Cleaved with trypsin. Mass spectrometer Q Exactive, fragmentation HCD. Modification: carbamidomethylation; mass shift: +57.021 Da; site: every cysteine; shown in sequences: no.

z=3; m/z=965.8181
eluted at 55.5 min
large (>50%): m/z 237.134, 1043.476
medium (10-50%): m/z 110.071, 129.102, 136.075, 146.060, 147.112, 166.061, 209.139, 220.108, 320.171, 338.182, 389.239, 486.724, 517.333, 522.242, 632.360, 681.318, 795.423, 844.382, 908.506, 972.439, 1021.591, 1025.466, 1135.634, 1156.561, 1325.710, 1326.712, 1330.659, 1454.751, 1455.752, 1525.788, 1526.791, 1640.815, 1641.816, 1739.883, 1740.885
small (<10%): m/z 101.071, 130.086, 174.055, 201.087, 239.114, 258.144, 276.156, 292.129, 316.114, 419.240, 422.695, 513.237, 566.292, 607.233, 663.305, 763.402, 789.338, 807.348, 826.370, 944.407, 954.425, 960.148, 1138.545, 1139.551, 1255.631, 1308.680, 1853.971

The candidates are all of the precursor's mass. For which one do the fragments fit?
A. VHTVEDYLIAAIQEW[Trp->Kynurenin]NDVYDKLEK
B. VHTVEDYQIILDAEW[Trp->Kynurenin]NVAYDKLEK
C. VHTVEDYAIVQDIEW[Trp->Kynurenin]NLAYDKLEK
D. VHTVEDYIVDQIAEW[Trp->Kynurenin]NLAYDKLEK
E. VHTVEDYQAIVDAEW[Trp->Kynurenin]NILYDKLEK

Answer: E
Matched b and y ions: 13 for A, 14 for B, 16 for C, 12 for D and 27 for E.

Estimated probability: 90%
Labelled peaks: y1 (147.112); y2 (276.156); y3 (389.239); y4 (517.333); y5 (632.360); y6 (795.423); y7 (908.506); y8 (1021.591); y9 (1135.634); y10 (1325.710); y11 (1454.751); y12 (1525.788); y12++ (763.402); y13 (1640.815); y14 (1739.883); b2 (237.134); b3 (338.182); b5 (566.292); b6 (681.318); b7 (844.382); b7++ (422.695); b8 (972.439); b8++ (486.724); b9 (1043.476); b9++ (522.242); b10 (1156.561); b11 (1255.631); y1-H2O (129.102); y1-NH3 (130.086); y2-H2O (258.144); y10-NH3 (1308.680); b3-H2O (320.171); b4-H2O (419.240); b6-H2O (663.305); b7-H2O (826.370); b8-H2O (954.425); b9-H2O (1025.466); b9-H2O++ (513.237); b10-H2O (1138.545); a2 (209.139); precursor-NH3+++ (960.148); AE internal (201.087); HT internal (239.114); YQ internal (292.129); DAE internal (316.114); Imm-Q (101.071); Imm-H (110.071); Imm-Y (136.075); b10-H2O M+1 (1139.551); y10 M+1 (1326.712); y11 M+1 (1455.752); y12 M+1 (1526.791); y13 M+1 (1641.816); y14 M+1 (1740.885)